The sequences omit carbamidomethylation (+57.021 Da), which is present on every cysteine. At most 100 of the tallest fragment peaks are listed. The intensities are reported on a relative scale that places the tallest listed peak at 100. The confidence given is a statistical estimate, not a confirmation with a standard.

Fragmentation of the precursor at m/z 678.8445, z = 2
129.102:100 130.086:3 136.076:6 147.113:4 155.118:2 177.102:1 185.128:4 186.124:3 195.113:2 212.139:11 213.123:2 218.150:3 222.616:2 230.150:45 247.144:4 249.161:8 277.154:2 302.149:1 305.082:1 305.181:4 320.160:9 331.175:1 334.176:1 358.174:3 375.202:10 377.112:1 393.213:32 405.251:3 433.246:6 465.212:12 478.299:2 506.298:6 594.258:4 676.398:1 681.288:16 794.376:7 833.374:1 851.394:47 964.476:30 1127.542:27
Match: TKYIGLSECSAK
Conf.: 99%
Calculated monoisotopic mass: 1355.6755 Da; Mass error: -0.8 ppm; Intensity explained: 90%; Backbone bonds with an ion: 10 of 11; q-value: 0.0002
Interpreted peaks:
* 129.102 = y1-H2O
* 130.086 = y1-NH3
* 136.076 = imm. Y
* 147.113 = y1
* 212.139 = b2-H2O
* 213.123 = b2-NH3
* 218.150 = y2
* 230.150 = b2
* 249.161 = int YI-CO
* 277.154 = int YI
* 305.181 = y3
* 334.176 = int YIG
* 375.202 = b3-H2O
* 377.112 = int SEC
* 393.213 = b3
* 405.251 = int KYI
* 465.212 = y4
* 478.299 = a4
* 506.298 = b4
* 594.258 = y5
* 676.398 = b6
* 681.288 = y6
* 794.376 = y7
* 851.394 = y8
* 964.476 = y9
* 1127.542 = y10

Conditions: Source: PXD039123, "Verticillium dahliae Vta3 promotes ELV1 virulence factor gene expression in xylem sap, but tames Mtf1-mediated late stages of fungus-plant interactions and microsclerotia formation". The analysed material came from Verticillium dahliae JR2. Experimental condition: strain: JR2; material: mycelium; medium: potato dextrose medium; time: 5 days growth; extract: GFP-Trap pull-down eluate. Proteolytic enzyme: trypsin. Instrument used: Q Exactive HF. The peak lists were processed by MaxQuant, which moves fragments of known charge to their 1+ m/z.